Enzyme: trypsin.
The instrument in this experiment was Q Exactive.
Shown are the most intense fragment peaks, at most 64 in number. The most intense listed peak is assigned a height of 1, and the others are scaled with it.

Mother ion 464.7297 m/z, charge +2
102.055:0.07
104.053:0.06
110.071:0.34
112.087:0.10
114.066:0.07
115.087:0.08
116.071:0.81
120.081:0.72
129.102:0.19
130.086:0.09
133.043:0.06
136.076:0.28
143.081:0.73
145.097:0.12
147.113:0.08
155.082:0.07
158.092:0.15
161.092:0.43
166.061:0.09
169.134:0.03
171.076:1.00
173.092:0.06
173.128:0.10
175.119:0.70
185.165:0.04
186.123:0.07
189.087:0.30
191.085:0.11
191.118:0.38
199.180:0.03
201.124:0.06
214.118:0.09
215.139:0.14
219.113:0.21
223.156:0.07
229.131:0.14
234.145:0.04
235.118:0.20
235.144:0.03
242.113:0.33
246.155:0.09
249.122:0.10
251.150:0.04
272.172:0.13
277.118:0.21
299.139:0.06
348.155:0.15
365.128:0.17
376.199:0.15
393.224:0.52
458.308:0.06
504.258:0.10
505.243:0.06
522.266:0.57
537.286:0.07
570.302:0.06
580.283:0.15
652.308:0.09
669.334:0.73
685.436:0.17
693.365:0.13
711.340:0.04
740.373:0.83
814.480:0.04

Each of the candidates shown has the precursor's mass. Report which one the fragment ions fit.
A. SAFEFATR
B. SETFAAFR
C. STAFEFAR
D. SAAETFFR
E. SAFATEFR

Select C (STAFEFAR). For the b and y ions, the match counts are 1 for A, 2 for B, 7 for C, 2 for D and 1 for E.

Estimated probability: 0.99
Ions assigned: 175.119 y1 | 246.155 y2 | 393.224 y3 | 522.266 y4 | 669.334 y5 | 740.373 y6 | 189.087 b2 | 158.092 y1-NH3 | 229.131 y2-NH3 | 376.199 y3-NH3 | 504.258 y4-H2O | 505.243 y4-NH3 | 652.308 y5-NH3 | 171.076 b2-H2O | 242.113 b3-H2O | 161.092 a2 | 145.097 internal TA-CO | 155.082 internal TA-H2O | 173.092 internal TA | 191.118 internal AF-CO | 219.113 internal AF | 249.122 internal FE-CO | 277.118 internal FE | 348.155 internal AFE | 102.055 imm. E | 112.087 imm. R-NH3 | 120.081 imm. F